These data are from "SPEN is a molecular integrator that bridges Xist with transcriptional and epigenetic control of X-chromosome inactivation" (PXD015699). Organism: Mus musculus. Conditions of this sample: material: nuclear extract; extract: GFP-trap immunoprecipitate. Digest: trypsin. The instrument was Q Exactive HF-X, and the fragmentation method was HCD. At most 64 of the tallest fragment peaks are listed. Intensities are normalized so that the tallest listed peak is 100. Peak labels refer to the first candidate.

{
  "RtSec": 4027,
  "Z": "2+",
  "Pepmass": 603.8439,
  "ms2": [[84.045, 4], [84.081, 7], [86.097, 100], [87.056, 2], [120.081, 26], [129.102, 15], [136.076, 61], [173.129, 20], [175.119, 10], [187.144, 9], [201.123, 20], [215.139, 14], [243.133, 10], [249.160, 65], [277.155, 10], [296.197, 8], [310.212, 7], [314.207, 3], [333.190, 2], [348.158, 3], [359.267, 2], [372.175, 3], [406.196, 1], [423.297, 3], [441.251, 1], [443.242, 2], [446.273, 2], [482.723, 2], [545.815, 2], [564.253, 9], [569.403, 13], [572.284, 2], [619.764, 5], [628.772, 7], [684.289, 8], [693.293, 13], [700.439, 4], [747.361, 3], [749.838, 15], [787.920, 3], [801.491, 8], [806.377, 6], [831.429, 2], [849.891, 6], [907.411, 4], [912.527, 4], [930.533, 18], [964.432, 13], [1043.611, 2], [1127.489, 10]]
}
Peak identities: y3 (359.267), y5 (569.403), y6 (700.439), y7 (801.491), y8 (930.533), y9 (1043.611), b2 (277.155), b3 (406.196), y1-H2O (129.102), y8-H2O (912.527), a2 (249.160), internal IE-CO (215.139), internal IE (243.133), internal PLV (310.212), internal PLVI (423.297), internal MPLV (441.251), imm(E-H2O) (84.045), imm(K-NH3) (84.081), imm(L/I) (86.097), imm(Y) (136.076)
Proposed sequence: YIETMPLVIK - 99%
Calculated mass: 1205.6730 Da; Intensity explained: 61%; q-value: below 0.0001; Observed mass: 1205.673 Da; Residues the ladder does not order: P6-L7, V8-K10